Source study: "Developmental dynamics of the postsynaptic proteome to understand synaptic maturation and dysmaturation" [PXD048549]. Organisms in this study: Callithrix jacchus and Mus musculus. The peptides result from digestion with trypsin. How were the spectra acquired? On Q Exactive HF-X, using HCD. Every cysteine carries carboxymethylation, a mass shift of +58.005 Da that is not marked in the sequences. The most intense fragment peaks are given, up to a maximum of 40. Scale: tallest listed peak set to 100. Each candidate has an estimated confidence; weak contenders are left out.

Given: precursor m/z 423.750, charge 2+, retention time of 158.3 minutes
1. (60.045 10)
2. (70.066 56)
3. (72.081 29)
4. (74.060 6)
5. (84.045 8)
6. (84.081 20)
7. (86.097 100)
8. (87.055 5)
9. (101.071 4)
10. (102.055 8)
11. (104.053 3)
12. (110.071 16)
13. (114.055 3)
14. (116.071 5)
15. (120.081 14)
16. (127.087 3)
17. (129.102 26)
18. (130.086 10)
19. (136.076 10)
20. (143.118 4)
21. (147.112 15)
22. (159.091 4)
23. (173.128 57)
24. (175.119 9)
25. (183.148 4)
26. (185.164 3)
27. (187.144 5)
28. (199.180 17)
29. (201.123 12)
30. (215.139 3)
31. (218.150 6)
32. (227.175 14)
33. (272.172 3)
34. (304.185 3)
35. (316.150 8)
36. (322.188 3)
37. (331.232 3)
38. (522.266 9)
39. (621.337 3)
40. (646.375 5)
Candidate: SLSDIIAK (very high, 98%)
Modified residues: none
Matched intensity: 58%
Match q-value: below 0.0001
Measured neutral mass: 845.485 Da
Order not fixed by the main ion series: S1-L2, S3-I5
Explained peaks:
1. (60.045 10) a1
2. (70.066 56) ?
3. (72.081 29) ?
4. (74.060 6) ?
5. (84.045 8) ?
6. (84.081 20) Imm-K-NH3
7. (86.097 100) Imm-L/I
8. (87.055 5) ?
9. (101.071 4) ?
10. (102.055 8) ?
11. (104.053 3) ?
12. (110.071 16) ?
13. (114.055 3) ?
14. (116.071 5) ?
15. (120.081 14) ?
16. (127.087 3) ?
17. (129.102 26) y1-H2O
18. (130.086 10) y1-NH3
19. (136.076 10) ?
20. (143.118 4) ?
21. (147.112 15) y1
22. (159.091 4) ?
23. (173.128 57) a2
24. (175.119 9) ?
25. (183.148 4) ?
26. (185.164 3) ?
27. (187.144 5) ?
28. (199.180 17) int(II-CO)
29. (201.123 12) b2
30. (215.139 3) ?
31. (218.150 6) y2
32. (227.175 14) int(II)
33. (272.172 3) ?
34. (304.185 3) ?
35. (316.150 8) int(LSD)
36. (322.188 3) ?
37. (331.232 3) y3
38. (522.266 9) ?
39. (621.337 3) ?
40. (646.375 5) y6